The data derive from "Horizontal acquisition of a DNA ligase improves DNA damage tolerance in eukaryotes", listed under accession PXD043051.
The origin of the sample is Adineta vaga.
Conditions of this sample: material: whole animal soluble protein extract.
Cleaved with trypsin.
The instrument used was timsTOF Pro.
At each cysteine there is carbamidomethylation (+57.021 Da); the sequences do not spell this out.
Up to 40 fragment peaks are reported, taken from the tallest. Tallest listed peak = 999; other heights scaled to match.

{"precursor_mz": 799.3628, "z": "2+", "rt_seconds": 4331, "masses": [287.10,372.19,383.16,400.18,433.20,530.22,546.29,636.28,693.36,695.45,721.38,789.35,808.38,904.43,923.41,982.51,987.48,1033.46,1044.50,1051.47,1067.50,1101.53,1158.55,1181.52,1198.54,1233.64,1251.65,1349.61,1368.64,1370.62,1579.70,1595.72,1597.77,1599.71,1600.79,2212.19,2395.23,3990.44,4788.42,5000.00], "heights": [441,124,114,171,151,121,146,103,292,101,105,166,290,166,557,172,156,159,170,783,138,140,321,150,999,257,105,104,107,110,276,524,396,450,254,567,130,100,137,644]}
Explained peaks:
433.20  y3 +EER
546.29  y4 +I
693.36  y5 +F
808.38  y6 +D
923.41  y7 +D
1051.47  y8 +Q
1198.54  y9 +F
1368.64  y11 +GL
287.10  b3 +DNG
400.18  b4 +L
1033.46  y8-H2O
1181.52  y9-NH3
383.16  b4-NH3
530.22  b5-NH3
372.19  a4
First choice: DNGLFQDDFIEER (very strong, 99%)
Monoisotopic mass: 1596.7056 Da
Backbone bonds with an ion: 9 of 12
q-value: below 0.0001
Precursor neutral mass: 1596.711 Da
Order not fixed by the main ion series: D1-N2, E11-R13